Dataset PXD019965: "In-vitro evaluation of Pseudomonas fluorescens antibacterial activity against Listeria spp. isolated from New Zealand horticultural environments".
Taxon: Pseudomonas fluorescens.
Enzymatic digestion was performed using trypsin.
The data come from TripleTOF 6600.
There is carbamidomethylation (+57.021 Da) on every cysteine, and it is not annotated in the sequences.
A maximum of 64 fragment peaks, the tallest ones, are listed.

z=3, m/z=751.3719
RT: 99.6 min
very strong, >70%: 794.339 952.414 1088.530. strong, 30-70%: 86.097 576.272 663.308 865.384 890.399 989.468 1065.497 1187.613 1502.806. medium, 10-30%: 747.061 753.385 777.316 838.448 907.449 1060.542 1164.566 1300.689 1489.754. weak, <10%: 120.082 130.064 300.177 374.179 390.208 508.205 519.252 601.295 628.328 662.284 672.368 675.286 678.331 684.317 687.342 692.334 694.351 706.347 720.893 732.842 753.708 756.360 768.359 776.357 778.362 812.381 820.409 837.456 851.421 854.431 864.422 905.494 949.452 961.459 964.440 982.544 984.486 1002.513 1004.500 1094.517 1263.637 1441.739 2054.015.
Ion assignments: 390.208 y3 | 519.252 y4 | 576.272 y5 | 663.308 y6 | 794.339 y7 | 865.384 y8 | 952.414 y9 | 1065.497 y10 | 1164.566 y11 | 1263.637 y12 | 662.284 b6 | 777.316 b7 | 890.399 b8 | 989.468 b9 | 1088.530 b10 | 1187.613 b11 | 1300.689 b12 | 1441.739 b14-NH3 | 1060.542 a10 | 86.097 imm(L/I) | 120.082 imm(F)
ID: FRDAGDDLVVVLSAMSGETNR
ID confidence: 99%
Molecular formula: C94H154N28O34S
Monoisotopic mass: 2251.0903 Da
Precursor mass error: +1.6 ppm
Explained intensity: 67%
Backbone bonds with an ion: 13 of 20
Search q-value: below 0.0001
Source protein: Aspartate kinase (PFLU_4747, C3JXY0)
Location: 29-49
Protein's organism: Pseudomonas fluorescens
Neutral mass: 2251.094 Da
Residues whose order the peaks leave open: F1-D6, T19-R21